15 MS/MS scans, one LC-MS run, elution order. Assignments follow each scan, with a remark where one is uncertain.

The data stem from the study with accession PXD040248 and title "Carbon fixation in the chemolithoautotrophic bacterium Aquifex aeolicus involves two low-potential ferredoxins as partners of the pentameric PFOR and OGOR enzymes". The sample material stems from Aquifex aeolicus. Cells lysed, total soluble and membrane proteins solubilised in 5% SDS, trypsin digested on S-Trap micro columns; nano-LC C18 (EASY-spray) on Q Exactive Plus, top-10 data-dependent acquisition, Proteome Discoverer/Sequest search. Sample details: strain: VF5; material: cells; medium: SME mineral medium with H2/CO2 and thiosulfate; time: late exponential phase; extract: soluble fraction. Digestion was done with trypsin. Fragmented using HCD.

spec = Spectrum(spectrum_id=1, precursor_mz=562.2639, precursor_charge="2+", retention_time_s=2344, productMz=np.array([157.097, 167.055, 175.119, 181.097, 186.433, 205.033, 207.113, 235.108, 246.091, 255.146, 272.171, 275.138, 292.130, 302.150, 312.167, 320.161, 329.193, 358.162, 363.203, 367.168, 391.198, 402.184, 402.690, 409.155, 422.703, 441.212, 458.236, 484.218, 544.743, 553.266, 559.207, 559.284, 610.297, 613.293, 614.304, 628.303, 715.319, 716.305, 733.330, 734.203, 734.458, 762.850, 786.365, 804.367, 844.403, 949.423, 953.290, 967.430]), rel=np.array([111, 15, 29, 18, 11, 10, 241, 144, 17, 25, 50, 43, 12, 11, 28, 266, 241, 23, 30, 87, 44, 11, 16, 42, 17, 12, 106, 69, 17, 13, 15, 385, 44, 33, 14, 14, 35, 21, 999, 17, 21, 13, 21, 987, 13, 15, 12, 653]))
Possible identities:
- GVYAC[Propionamide]TEGPR - probable, 90%
Molecular formula: C47H74N14O16S; Calculated monoisotopic mass: 1122.5128 Da; From protein: Probable 6-oxopurine nucleoside phosphorylase (aq_568, O66839); Protein's organism: Aquifex aeolicus; Order not fixed by the main ion series: G1-V2
Peak labels: 733.330 y6 | 804.367 y7 | 967.430 y8 | 559.284 y5 | 320.161 b3 | 207.113 YA-28 internal | 329.193 y3 | 235.108 YA internal | 157.097 b2 | 458.236 y4 | 367.168 y6^2 | 484.218 y8^2 | 272.171 y2 | 391.198 b4 | 409.155 YAC[Propionamide] internal | 715.319 y6-18 | 363.203 a4 | 175.119 y1 | 312.167 y3-17 | 255.146 y2-17 | 358.162 y6-18^2 | 716.305 y6-17 | 246.091 AC[Propionamide] internal | 402.690 y7^2 | 441.212 y4-17 | 302.150 b3-18

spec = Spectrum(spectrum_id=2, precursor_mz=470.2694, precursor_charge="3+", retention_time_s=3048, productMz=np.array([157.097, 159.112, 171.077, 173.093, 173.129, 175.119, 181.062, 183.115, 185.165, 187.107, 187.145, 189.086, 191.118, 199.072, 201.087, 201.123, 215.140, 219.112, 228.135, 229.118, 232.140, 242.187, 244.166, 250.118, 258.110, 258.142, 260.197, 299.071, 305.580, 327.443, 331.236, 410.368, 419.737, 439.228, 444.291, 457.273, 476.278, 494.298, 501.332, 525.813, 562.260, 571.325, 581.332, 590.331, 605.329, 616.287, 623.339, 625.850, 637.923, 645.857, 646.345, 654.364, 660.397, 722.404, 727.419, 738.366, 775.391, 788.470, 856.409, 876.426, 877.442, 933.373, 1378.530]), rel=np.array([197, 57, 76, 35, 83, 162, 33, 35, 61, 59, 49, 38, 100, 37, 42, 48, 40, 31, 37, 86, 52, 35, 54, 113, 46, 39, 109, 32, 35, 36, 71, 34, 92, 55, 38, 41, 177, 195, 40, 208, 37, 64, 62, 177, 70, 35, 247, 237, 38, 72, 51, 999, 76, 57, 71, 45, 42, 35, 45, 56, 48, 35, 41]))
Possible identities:
- VGAEVIAHEGLRR via the M+2 peak - secure, 99%
Molecular formula: C60H103N21O18; Calculated monoisotopic mass: 1405.7790 Da; From protein: HTH tetR-type domain-containing protein (aq_2185, O67930); Protein's organism: Aquifex aeolicus; Order not fixed by the main ion series: A7-R12
Peak labels: 654.364 y12^2 | 625.850 y11^2 | 525.813 y9^2 | 157.097 b2 | 590.331 y10^2 | 476.278 y8^2 | 175.119 y1 | 419.737 y7^2 | 229.118 EV internal | 581.332 y10-18^2 | 201.123 EV-28 internal | 258.110 GAE internal | 201.087 AE internal | 228.135 b3 | 173.093 AE-28 internal

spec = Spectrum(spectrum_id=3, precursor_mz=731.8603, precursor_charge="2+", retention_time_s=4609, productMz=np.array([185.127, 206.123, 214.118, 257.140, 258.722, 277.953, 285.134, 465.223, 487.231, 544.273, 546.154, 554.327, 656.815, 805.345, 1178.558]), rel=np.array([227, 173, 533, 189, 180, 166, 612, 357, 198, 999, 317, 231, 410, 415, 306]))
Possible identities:
- FHEDLYIPADNK via the M+1 peak - uncertain, 50%
- something unlisted - uncertain, 50%
Peak labels: 544.273 y5 | 285.134 b2 | 805.345 b6 | 257.140 a2

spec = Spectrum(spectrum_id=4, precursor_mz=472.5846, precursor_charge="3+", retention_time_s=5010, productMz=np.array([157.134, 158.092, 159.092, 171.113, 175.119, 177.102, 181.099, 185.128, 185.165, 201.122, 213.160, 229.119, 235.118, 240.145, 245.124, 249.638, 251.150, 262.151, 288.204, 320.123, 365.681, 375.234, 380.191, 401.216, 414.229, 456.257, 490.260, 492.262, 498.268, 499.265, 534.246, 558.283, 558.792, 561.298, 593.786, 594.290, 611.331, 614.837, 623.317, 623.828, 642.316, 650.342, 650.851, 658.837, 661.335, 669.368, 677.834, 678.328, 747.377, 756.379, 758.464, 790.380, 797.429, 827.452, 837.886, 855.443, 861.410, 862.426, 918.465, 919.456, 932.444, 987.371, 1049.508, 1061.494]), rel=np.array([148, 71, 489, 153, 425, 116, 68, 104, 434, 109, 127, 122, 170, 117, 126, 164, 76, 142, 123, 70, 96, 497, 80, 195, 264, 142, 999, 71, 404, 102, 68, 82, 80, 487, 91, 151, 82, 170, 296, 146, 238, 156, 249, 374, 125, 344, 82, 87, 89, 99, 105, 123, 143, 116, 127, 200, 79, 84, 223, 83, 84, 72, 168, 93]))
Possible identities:
- VALRN[Deamidated]NWADISR - favoured, 65%
- VALRNN[Deamidated]WADISR - outside chance, 30%
From protein: Glycosidase (aq_1142, O67215); Protein's organism: Aquifex aeolicus
Peak labels for the first candidate: 490.260 y4 | 375.234 y3 | 159.092 imm(W) | 561.298 y5 | 175.119 y1 | 658.837 y11^2 | 669.368 b6 | 623.317 y10^2 | 855.443 b7 | 171.113 b2 | 157.134 AL-28 internal | 456.257 ALRN[Deamidated] internal | 262.151 y2 | 245.124 y2-17 | 229.119 DI internal | 827.452 a7 | 201.122 IS internal | 185.128 AL internal | 365.681 y6-17^2 | 747.377 y6 | 861.410 y7 | 158.092 y1-17

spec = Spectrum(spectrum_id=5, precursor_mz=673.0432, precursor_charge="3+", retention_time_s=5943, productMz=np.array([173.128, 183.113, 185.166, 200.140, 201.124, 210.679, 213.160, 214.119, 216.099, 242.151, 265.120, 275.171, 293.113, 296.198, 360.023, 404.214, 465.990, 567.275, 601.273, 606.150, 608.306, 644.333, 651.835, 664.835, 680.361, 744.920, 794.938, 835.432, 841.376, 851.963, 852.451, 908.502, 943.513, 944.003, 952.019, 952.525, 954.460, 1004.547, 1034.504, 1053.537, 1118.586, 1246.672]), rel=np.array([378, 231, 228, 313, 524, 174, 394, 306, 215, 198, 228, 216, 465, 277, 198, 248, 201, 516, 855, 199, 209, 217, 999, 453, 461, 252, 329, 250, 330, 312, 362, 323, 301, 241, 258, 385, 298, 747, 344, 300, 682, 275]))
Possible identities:
- ISINTAAVKNPNLIYEGAK via the M+1 peak - secure, 99%
Molecular formula: C90H150N24O28; Calculated monoisotopic mass: 2015.1051 Da; From protein: Imidazole glycerol phosphate synthase subunit HisF (hisF, O66567); Protein's organism: Aquifex aeolicus; Order not fixed by the main ion series: T5-V8, P11-L13, G17-K19
Peak labels: 1004.547 y9 | 1118.586 y10 | 201.124 b2 | 567.275 y5 | 293.113 YE internal | 680.361 y6 | 952.525 y18^2+i | 173.128 a2 | 794.938 y15^2 | 908.502 y17^2 | 200.140 y2-18 | 851.963 y16^2 | 943.513 y18-17^2 | 296.198 b3-18 | 1246.672 y11 | 952.019 y18^2 | 404.214 y4 | 183.113 b2-18 | 265.120 YE-28 internal | 275.171 y3 | 216.099 NT internal | 242.151 AAV internal

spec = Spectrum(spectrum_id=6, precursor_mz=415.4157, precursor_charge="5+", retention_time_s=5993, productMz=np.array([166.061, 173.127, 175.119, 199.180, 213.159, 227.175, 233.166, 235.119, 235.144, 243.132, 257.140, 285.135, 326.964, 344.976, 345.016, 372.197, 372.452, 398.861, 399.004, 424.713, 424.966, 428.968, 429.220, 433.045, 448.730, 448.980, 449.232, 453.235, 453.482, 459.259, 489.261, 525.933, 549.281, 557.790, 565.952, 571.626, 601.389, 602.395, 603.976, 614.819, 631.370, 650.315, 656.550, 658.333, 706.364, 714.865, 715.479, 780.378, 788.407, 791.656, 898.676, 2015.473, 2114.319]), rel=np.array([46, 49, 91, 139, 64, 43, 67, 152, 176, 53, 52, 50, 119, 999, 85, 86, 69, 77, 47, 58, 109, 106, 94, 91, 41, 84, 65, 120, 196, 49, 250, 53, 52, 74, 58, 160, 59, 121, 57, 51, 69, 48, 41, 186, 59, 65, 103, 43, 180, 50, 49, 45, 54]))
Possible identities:
- VYPHFLSNHLREEFQR via the M+1 peak - secure, 99%
Molecular formula: C95H138N28O25; Calculated monoisotopic mass: 2071.0388 Da; From protein: Glycerol-3-phosphate dehydrogenase [NAD(P)+] (gpsA, O67555); Protein's organism: Aquifex aeolicus; Order not fixed by the main ion series: V1-Y2, L10-Q15
Peak labels: 489.261 y7^2 | 658.333 y10^2 | 788.407 y12^2 | 235.144 a2 | 571.626 y13^3 | 175.119 y1 | 372.197 y8^3 | 557.790 y8^2 | 714.865 y11^2 | 706.364 y11-17^2 | 603.976 y14^3 | 525.933 y12^3 | 549.281 y8-17^2 | 614.819 y9^2

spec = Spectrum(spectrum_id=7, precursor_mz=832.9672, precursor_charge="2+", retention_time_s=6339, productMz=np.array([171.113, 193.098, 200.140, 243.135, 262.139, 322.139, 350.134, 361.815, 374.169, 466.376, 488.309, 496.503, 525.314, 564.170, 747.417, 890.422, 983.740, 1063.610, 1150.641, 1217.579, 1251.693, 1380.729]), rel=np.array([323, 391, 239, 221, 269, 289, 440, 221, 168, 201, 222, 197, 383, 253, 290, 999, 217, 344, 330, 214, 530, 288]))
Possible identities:
- VALETSPIHEVLLDK via the M+1 peak - secure, 99%
Molecular formula: C75H126N18O24; Calculated monoisotopic mass: 1662.9192 Da; From protein: Carbamoyl phosphate synthase large chain, N-terminal section (carB1, O67869); Protein's organism: Aquifex aeolicus; Order not fixed by the main ion series: V1-A2, P7-V11, D14-K15
Peak labels: 1251.693 y11 | 1063.610 y9 | 1150.641 y10 | 171.113 b2 | 747.417 y13^2 | 1380.729 y12 | 262.139 y2 | 488.309 y4

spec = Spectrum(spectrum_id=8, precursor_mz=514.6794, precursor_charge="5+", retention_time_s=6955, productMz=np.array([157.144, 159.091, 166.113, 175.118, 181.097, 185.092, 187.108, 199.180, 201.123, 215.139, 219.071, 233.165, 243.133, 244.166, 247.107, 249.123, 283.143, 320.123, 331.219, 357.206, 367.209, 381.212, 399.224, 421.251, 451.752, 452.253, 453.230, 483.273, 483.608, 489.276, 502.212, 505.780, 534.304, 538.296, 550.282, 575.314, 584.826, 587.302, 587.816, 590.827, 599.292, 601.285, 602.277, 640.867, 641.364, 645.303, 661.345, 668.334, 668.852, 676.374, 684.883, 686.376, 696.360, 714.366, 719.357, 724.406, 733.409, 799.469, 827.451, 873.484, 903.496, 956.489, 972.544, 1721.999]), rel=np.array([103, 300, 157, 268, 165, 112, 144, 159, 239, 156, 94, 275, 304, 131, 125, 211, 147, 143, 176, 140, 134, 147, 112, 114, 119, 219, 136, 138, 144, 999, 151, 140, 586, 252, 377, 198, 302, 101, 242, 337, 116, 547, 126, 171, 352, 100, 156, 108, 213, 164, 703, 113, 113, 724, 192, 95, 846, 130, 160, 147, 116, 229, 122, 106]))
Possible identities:
- KEDEVLLEFPSLTPEKPLGDRR via the M+1 peak - secure, 99%
Molecular formula: C114H186N30O37; Calculated monoisotopic mass: 2567.3595 Da; From protein: Uncharacterized protein aq_820 (aq_820, O67001); Protein's organism: Aquifex aeolicus; Order not fixed by the main ion series: K1-E4, P14-E15, P17-D20
Peak labels: 489.276 y13^3 | 733.409 y13^2 | 714.366 b6 | 684.883 y12^2 | 534.304 y9^2 | 601.285 b5 | 641.364 y11^2 | 243.133 y4-18^2 | 584.826 y10^2 | 175.118 y1 | 538.296 y14^3 | 201.123 SL internal | 956.489 b8 | 452.253 PEKP internal | 331.219 y2 | 676.374 y12-17^2 | 827.451 b7 | 166.113 y2^2 | 215.139 LT internal | 502.212 b4 | 357.206 y6^2 | 421.251 y7^2 | 686.376 a6 | 696.360 b6-18 | 185.092 PS internal | 399.224 PSLT internal | 724.406 y13-18^2

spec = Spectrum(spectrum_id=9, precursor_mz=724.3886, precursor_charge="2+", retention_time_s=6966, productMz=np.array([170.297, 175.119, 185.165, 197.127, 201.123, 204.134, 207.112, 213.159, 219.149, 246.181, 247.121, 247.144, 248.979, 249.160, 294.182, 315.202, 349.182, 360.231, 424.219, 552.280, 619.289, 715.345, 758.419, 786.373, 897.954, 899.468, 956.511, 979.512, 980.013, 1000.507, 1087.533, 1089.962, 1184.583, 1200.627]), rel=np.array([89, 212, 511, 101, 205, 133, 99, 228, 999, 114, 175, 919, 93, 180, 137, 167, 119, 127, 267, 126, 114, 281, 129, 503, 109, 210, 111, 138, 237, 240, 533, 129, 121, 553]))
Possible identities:
- FVLSTIAYQGYGK via the M+1 peak - secure, 99%
Molecular formula: C69H103N15O19; Calculated monoisotopic mass: 1445.7555 Da; From protein: Thymidylate kinase (tmk, O67099); Protein's organism: Aquifex aeolicus; Order not fixed by the main ion series: F1-V2, G10-Y11, G12-K13
Peak labels: 219.149 a2 | 247.144 b2 | 1200.627 y11 | 1087.533 y10 | 185.165 VL-28 internal | 786.373 y7 | 715.345 y6 | 424.219 y4 | 1000.507 y9 | 213.159 VL internal | 899.468 y8 | 201.123 LS internal | 204.134 y2 | 360.231 b3 | 552.280 y5

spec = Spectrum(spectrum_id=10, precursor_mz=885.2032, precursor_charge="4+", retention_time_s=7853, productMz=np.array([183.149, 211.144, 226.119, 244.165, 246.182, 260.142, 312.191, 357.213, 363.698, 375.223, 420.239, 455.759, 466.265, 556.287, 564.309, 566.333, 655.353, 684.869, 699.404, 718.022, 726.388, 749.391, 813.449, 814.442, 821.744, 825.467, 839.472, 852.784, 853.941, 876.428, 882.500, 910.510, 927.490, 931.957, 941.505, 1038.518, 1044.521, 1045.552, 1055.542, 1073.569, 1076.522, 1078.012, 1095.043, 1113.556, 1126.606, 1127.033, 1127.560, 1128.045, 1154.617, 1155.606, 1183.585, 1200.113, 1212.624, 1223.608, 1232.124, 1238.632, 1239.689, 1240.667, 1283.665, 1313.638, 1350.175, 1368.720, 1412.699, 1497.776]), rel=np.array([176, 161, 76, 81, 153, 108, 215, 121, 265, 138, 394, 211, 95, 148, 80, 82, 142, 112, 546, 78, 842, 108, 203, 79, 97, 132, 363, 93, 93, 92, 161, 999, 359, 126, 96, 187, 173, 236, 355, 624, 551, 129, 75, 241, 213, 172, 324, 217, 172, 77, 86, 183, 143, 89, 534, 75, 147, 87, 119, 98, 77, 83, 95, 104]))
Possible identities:
- RANVDVAIAYPITPQSETM[Oxidation]HLVGDLYAQGYVK via the M+2 peak - probable, 90%
Molecular formula: C158H247N41O49S; Calculated monoisotopic mass: 3534.7817 Da; From protein: Ferredoxin oxidoreductase alpha subunit (forA2, O67229); Protein's organism: Aquifex aeolicus; Order not fixed by the main ion series: R1-D5, I12-T13, P14-L21, G23-D24, L25-Q28, G29-Y30, V31-K32
Peak labels: 910.510 b9 | 726.388 b7 | 1073.569 b10 | 1076.522 y19^2 | 1232.124 y22^2 | 420.239 b8^2 | 839.472 b8 | 363.698 b7^2 | 1113.556 y10 | 312.191 PIT internal | 455.759 b9^2 | 1038.518 y9-18 | 1200.113 y22-64^2 | 183.149 PI-28 internal | 1044.521 y19-64^2 | 211.144 PI internal | 246.182 y2 | 556.287 b5 | 1212.624 y11 | 655.353 b6 | 1313.638 y23^2 | 821.744 y22^3 | 941.505 y8 | 466.265 y4 | 1223.608 y22-17^2 | 1183.585 y21^2 | 718.022 y19^3 | 226.119 PQ internal

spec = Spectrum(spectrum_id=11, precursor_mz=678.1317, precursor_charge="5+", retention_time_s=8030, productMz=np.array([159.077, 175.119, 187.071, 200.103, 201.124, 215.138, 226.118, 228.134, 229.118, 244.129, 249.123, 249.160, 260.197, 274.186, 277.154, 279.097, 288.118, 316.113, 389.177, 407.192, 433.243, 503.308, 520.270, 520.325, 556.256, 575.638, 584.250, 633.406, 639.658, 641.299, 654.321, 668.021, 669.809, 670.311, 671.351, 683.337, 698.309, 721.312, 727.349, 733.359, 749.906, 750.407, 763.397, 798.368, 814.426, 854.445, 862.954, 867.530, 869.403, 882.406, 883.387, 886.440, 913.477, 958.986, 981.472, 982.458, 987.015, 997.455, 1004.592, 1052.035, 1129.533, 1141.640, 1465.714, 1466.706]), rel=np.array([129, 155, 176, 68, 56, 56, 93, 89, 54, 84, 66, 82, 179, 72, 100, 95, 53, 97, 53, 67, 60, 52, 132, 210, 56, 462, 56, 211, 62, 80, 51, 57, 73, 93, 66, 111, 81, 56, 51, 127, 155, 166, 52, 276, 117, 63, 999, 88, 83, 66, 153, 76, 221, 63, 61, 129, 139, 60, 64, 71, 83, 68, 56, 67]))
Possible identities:
- DKYLYDAQTGEEFTPEDLEHHYIFAIIK via the M+1 peak - secure, 99%
Molecular formula: C157H225N35O49; Calculated monoisotopic mass: 3384.6190 Da; From protein: DNA-directed RNA polymerase subunit beta (rpoB, O67762); Protein's organism: Aquifex aeolicus; Order not fixed by the main ion series: D1-K2, L4-Y5, T9-E12, D17-H20, Y22-I26, I27-K28
Peak labels: 862.954 y14^2 | 575.638 y14^3 | 798.368 b6 | 913.477 y15^2 | 260.197 y2 | 187.071 DA internal | 750.407 y12^2+i | 749.906 y12^2 | 987.015 y16^2 | 159.077 TG internal | 814.426 y13^2 | 683.337 b5 | 277.154 YL internal | 316.113 GEE internal | 279.097 YD internal | 226.118 b2-18 | 867.530 y7 | 244.129 b2 | 869.403 b7 | 249.160 YL-28 internal | 698.309 b12-18^2 | 200.103 AQ internal | 407.192 b3 | 249.123 FT internal | 1004.592 y8 | 854.445 y14-17^2 | 997.455 b8 | 201.124 DL-28 internal | 721.312 PEDLEH internal | 229.118 DL internal | 389.177 b3-18 | 288.118 TGE internal

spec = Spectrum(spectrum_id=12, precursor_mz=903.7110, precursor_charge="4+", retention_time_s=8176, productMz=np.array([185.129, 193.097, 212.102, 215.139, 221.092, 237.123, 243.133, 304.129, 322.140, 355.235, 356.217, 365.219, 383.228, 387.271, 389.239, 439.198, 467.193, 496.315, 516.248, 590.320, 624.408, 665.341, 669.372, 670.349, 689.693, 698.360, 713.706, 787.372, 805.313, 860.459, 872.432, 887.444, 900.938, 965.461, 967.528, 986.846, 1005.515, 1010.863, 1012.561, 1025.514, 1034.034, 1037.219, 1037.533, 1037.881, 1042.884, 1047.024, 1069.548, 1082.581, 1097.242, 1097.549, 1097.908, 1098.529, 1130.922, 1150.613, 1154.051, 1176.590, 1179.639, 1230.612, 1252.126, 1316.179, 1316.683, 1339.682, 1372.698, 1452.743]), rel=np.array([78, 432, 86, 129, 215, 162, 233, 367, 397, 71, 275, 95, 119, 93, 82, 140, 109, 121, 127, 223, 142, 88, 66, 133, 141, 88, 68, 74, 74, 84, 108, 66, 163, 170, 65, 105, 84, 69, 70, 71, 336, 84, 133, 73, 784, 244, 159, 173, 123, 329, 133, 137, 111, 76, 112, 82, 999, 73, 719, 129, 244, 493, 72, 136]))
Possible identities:
- GYTYPATILKPVLTYENLEDEERNEVADIVR via the M+1 peak - probable, 90%
Molecular formula: C161H252N40O54; Calculated monoisotopic mass: 3609.8203 Da; From protein: Protein argonaute (ago, O67434); Protein's organism: Aquifex aeolicus; Order not fixed by the main ion series: G1-Y2, P5-A6, T7-I8, P11-V12, L13-Y15, N17-L18, E19-D20, E21-D28, I29-R31
Peak labels: 1042.884 y27^3 | 1252.126 y21^2 | 1339.682 b23-18^2 | 193.097 a2 | 322.140 b3 | 304.129 b3-18 | 1316.683 y22^2+i | 243.133 LE internal | 221.092 b2 | 965.461 y16^2 | 900.938 y15^2 | 624.408 PATILK internal | 215.139 TI internal | 1316.179 y22^2 | 1097.242 y28^3 | 496.315 PATIL internal | 383.228 PATI internal | 1154.051 y19^2 | 1130.922 y29^3 | 467.193 b4-18 | 986.846 y25^3 | 387.271 y3 | 665.341 y11^2 | 787.372 y13^2 | 1372.698 y23^2

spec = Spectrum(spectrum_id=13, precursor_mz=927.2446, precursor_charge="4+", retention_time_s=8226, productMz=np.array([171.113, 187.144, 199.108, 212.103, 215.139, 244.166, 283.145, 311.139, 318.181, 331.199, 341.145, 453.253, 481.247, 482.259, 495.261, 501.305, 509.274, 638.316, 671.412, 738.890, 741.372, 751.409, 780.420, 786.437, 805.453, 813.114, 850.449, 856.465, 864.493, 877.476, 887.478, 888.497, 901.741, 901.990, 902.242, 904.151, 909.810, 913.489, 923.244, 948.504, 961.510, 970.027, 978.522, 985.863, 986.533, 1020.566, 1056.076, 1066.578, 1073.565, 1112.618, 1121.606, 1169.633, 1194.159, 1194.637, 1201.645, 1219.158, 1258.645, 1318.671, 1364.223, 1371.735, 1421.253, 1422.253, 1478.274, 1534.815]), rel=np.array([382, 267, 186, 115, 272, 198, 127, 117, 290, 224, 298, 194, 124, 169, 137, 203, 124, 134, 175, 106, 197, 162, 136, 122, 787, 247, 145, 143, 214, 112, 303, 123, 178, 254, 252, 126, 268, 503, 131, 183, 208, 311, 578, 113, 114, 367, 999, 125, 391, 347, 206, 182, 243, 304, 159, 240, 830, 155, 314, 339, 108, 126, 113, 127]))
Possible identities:
- TPPNVEILNPDQYIATITDPNKELNIEIRVER via the M+1 peak - probable, 90%
Molecular formula: C163H266N44O54; Calculated monoisotopic mass: 3703.9421 Da; From protein: DNA-directed RNA polymerase subunit alpha (rpoA, O66483); Protein's organism: Aquifex aeolicus; Order not fixed by the main ion series: T1-P2, P3-V5, D11-Q12, T18-D19, P20-R32
Peak labels: 1056.076 y18^2 | 805.453 y13^2 | 978.522 b9 | 913.489 y15^2 | 171.113 a2 | 1020.566 y17^2 | 1112.618 y19^2 | 1364.223 y23^2 | 970.027 y16^2 | 341.145 PDQ internal | 215.139 TI internal | 909.810 y23^3 | 187.144 TI-28 internal | 1194.159 y20^2 | 864.493 b8 | 961.510 b9-17 | 199.108 b2 | 1169.633 y30^3 | 751.409 b7 | 1318.671 b12 | 638.316 b6 | 509.274 b5 | 212.103 PN internal | 877.476 y22^3 | 1421.253 y24^2

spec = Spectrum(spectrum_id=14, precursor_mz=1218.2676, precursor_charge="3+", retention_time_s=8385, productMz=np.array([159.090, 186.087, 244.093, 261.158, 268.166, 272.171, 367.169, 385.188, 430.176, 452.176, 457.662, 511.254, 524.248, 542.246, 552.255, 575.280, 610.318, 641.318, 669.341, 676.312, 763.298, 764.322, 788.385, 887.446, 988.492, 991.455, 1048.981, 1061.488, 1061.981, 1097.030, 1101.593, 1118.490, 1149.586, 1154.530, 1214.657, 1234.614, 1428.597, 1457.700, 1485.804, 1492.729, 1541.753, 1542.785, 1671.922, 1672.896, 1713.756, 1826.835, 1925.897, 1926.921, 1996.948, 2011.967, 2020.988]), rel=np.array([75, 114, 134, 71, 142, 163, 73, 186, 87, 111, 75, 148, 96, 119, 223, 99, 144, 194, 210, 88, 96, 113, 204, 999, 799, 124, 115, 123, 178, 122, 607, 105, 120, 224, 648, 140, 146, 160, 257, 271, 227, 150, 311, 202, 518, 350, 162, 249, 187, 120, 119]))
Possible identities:
- ANPTWVAADM[Oxidation]LSQAEHDELAASILLTPSEELANK via the M+1 peak - probable, 90%
Molecular formula: C158H251N41O56S; Calculated monoisotopic mass: 3650.7774 Da; From protein: Histidinol dehydrogenase (hisD, O66976); Protein's organism: Aquifex aeolicus; Order not fixed by the main ion series: A1-N2, P3-W5, A7-A20, A21-I23, P27-A32, N33-K34
Peak labels: 887.446 y8 | 988.492 y9 | 1214.657 y11 | 1101.593 y10 | 1485.804 y14 | 1541.753 y29^2 | 1154.530 b22-17^2 | 552.255 b5-18 | 669.341 b6 | 385.188 PTW internal | 186.087 b2 | 159.090 imm(W) | 261.158 y2

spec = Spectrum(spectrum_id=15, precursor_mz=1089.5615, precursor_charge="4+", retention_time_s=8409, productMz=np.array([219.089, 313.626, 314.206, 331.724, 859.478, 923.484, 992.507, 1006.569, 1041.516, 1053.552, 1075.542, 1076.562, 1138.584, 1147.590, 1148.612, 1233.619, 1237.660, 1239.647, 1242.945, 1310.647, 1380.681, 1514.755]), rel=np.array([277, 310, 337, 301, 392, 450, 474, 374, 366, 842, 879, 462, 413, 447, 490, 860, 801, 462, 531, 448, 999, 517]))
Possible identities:
- TLVLGTHGDLMVPVTSHSFIGDKPIEEVFSASEIDELIEK via the M+2 peak - uncertain, 60%
- something unlisted - uncertain, 40%
Peak labels: 1380.681 y12 | 1075.542 y9 | 1233.619 y11 | 1053.552 b20^2 | 1237.660 b12 | 923.484 b18^2 | 1138.584 b11 | 859.478 y7 | 314.206 b3